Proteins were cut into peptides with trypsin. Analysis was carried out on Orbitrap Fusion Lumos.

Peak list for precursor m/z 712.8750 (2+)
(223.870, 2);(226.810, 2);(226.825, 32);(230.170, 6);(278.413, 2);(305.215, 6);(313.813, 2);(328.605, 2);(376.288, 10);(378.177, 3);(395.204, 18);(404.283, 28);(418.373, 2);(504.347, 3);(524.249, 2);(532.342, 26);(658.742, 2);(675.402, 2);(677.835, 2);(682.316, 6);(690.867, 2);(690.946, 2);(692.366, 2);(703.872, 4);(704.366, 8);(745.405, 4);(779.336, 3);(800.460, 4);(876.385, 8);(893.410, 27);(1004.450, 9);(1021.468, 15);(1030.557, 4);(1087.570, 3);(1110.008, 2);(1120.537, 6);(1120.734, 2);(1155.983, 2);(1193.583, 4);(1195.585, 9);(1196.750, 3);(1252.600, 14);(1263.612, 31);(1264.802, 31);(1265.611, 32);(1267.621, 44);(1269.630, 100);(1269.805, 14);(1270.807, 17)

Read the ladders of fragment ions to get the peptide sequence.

Precursor m/z = 712.8750, charge = 2+, neutral mass = 1423.735 Da.

y ladder, starting at 19.018 for water plus a proton, read from the C-terminus:
y? 395.204: +376.186 = a stretch that the mass alone does not identify
y? 524.249: +129.045 = E
y? 682.316: +158.067 = maybe A + S, or G + T; order not shown
y? 893.410: +211.094 = maybe N + P; order not shown
y? 1021.468: +128.058 = Q
Step from the final y ion to the whole peptide (MH+): 403.27 = V with the terminal +304.21

Stepping through the b ions from the N-terminus, beginning from a proton (1.007):
b1 404.283: +403.276 = V with the terminal +304.21
b2 532.342: +128.059 = Q
b? 800.460: +268.118 = maybe H + M; order not shown
b? 1030.557: +230.097 = maybe E + T, or M + V; order not shown
b? 1087.570: +57.013 = G
The gap from the last b ion to the whole peptide (MH+, less water) is 319.16, which corresponds to maybe R + Y; order not shown

Between the cleavages of b 800.460 and y 682.316, by the precursor mass: 57.03 = G
Between the cleavages of b 800.460 and y 524.249, by the precursor mass: 101.04 = T

Reading, N- to C-terminus: (tmtpro)-VQ<gap 211.094>GTEG<gap 319.16> (unresolved stretches are given as masses).

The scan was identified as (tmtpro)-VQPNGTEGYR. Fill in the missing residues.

PN weighs 211.096, for the gap of 211.094.
YR weighs 319.164, for the gap of 319.16.
Calculated mass 1423.738 Da; observed 1423.735 Da.

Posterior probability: 99%
Peak labels: 395.204 = y3, 524.249 = y4, 682.316 = y6, 893.410 = y8, 1021.468 = y9, 404.283 = b1, 532.342 = b2, 800.460 = b5, 1030.557 = b7, 1087.570 = b8, 378.177 = y3-NH3, 779.336 = y7-NH3, 876.385 = y8-NH3, 1004.450 = y9-NH3, 376.288 = a1, 504.347 = a2, 703.872 = p-H2O 2+, 704.366 = p-NH3 2+, 305.215 = tag ion